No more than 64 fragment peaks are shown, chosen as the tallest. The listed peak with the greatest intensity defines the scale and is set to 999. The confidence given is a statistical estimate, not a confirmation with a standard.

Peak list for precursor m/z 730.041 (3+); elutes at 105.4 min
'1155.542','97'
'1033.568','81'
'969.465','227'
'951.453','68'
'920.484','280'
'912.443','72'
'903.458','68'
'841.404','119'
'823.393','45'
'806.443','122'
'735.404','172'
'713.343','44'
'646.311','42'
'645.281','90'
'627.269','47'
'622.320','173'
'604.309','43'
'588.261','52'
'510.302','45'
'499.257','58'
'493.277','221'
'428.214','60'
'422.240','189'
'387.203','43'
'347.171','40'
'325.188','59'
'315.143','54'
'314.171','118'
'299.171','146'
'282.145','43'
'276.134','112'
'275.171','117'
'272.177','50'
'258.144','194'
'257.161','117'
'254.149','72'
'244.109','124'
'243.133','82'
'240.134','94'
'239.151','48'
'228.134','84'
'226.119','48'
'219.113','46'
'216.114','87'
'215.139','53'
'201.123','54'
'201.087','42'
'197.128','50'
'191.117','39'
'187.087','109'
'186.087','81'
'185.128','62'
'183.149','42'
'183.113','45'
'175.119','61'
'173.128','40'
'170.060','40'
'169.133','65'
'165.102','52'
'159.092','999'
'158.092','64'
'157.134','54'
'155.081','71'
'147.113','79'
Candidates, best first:
1) GATDDKGPVAGWINALEAFQK | almost certain
Modified residues: none; Chemical formula: C98H150N26O31; Calculated monoisotopic mass: 2187.0960 Da; Matched intensity: 85%; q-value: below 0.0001; Observed mass: 2187.101 Da
Labelled peaks:
147.113: y(1)
155.081: internal GP
157.134: internal AL-CO
158.092: internal NA-CO
159.092: W immonium
169.133: internal PV-CO
185.128: internal AL
186.087: internal NA
191.117: internal AF-CO
197.128: internal PV
201.087: internal EA
215.139: internal LE-CO
216.114: internal GW-CO
219.113: internal AF
228.134: internal IN
243.133: internal LE
244.109: internal GW
254.149: internal GPV
257.161: y(2)-H2O
258.144: y(2)-NH3
275.171: y(2)
276.134: internal FQ
299.171: internal INA
314.171: internal ALE
315.143: internal AGW
325.188: internal GPVA
347.171: internal AFQ
422.240: y(3)
428.214: internal NALE
493.277: y(4)
588.261: b(6)
604.309: y(5)-H2O
622.320: y(5)
627.269: b(7)-H2O
645.281: b(7)
735.404: y(6)
806.443: y(7)
823.393: b(9)-H2O
841.404: b(9)
903.458: y(8)-NH3
912.443: b(10)
920.484: y(8)
951.453: b(11)-H2O
969.465: b(11)
1033.568: y(9)
1155.542: b(12)

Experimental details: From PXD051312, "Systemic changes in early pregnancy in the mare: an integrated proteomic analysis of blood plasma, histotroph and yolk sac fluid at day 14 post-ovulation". Origin (species): Equus caballus. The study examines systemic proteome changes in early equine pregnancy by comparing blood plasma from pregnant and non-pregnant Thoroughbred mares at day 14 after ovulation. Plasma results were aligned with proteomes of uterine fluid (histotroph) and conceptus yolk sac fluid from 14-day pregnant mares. Protease for the digest: trypsin. Fragmentation: HCD.